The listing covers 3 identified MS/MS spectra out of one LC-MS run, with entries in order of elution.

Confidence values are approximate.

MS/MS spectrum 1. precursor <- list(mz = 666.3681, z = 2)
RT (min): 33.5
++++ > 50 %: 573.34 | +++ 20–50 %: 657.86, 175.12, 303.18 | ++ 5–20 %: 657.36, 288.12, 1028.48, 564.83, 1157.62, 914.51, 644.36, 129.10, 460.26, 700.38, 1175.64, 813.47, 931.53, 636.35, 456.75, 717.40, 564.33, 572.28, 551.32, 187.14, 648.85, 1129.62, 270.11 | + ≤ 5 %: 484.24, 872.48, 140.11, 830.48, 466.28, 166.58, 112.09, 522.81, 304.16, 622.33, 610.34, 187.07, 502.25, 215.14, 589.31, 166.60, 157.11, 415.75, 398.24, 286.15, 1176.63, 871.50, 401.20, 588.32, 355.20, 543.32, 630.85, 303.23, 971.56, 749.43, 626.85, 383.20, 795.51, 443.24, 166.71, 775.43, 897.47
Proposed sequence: ADTLTLKERER (99%)
Modified residues: none
Order taken from the database: none
What each peak is: 112.09 is imm. R-NH3 | 157.11 is y1-H2O | 175.12 is y1 | 187.07 is b2 | 187.14 is internal TL-CO | 215.14 is internal TL | 270.11 is b3-H2O | 286.15 is y2-H2O | 288.12 is b3 | 304.16 is y2 | 383.20 is b4-H2O | 401.20 is b4 | 415.75 is y6(2+) | 443.24 is y3-NH3 | 460.26 is y3 | 484.24 is b5-H2O | 502.25 is b5 | 522.81 is y8(2+) | 564.33 is y9-H2O(2+) | 564.83 is y9-NH3(2+) | 572.28 is y4-NH3 | 573.34 is y9(2+) | 589.31 is y4 | 622.33 is y10-NH3(2+) | 630.85 is y10(2+) | 657.36 is precursor-H2O(2+) | 657.86 is precursor-NH3(2+) | 700.38 is y5-NH3 | 717.40 is y5 | 830.48 is y6 | 872.48 is b8 | 914.51 is y7-NH3 | 931.53 is y7 | 1129.62 is a10 | 1157.62 is b10

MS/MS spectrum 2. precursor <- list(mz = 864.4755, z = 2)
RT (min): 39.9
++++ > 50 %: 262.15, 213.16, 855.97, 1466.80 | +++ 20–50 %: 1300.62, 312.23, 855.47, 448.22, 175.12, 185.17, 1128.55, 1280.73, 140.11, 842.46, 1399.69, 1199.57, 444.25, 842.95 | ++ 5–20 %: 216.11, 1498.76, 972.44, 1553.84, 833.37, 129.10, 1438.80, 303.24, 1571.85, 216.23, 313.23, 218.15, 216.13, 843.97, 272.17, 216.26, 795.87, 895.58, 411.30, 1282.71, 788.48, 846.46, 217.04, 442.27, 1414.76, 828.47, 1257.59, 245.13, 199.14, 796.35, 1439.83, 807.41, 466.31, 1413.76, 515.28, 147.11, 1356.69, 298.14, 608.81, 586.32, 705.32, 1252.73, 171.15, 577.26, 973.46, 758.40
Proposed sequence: IVVVTAGVRQQEGESR (99%)
Modified residues: none
Order taken from the database: I1-V2, A6-R9, G13-E14
What each peak is: 171.15 is internal VV-CO | 175.12 is y1 | 185.17 is a2 | 199.14 is internal VV | 213.16 is b2 | 245.13 is y2-NH3 | 262.15 is y2 | 312.23 is b3 | 411.30 is b4 | 448.22 is y4 | 577.26 is y5 | 608.81 is y11(2+) | 705.32 is y6 | 758.40 is y14(2+) | 833.37 is y7 | 855.47 is precursor-H2O(2+) | 855.97 is precursor-NH3(2+) | 895.58 is b9 | 1128.55 is y10-NH3 | 1199.57 is y11-NH3 | 1252.73 is a12 | 1280.73 is b12 | 1300.62 is y12-NH3 | 1399.69 is y13-NH3 | 1438.80 is a14 | 1466.80 is b14 | 1498.76 is y14-NH3 | 1553.84 is b15

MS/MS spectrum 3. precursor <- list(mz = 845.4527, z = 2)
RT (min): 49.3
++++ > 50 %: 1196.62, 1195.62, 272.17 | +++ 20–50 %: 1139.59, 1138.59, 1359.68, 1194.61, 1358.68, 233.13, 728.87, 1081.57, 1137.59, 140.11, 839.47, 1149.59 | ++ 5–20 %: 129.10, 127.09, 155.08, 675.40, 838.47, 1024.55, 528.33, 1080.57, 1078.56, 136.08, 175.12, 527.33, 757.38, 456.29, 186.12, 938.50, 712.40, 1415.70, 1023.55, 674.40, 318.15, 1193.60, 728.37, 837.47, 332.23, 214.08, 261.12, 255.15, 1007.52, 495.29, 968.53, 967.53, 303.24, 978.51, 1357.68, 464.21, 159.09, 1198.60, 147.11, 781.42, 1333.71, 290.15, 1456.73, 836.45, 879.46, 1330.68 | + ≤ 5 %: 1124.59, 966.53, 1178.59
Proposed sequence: ARLEIEPEWAYGKK (98%)
Modified residues: none
Order taken from the database: A1-E6, P7-E8
What each peak is: 129.10 is y1-H2O | 136.08 is imm. Y | 147.11 is y1 | 159.09 is imm. W | 332.23 is y3 | 495.29 is y4 | 712.40 is b6 | 836.45 is precursor-H2O(2+) | 938.50 is b8 | 978.51 is y8 | 1124.59 is b9 | 1178.59 is b10-NH3 | 1195.62 is b10 | 1196.62 is b10 iso1 | 1330.68 is a11 | 1358.68 is b11 | 1359.68 is b11 iso1 | 1415.70 is b12

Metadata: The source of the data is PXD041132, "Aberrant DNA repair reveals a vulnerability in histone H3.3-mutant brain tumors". The sample analysed here came from Homo sapiens. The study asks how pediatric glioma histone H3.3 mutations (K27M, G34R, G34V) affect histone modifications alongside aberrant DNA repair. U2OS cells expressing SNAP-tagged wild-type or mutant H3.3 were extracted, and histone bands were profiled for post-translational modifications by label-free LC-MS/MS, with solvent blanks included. The enzyme used for digestion was trypsin. Mass spectrometer Q Exactive HF, fragmentation HCD.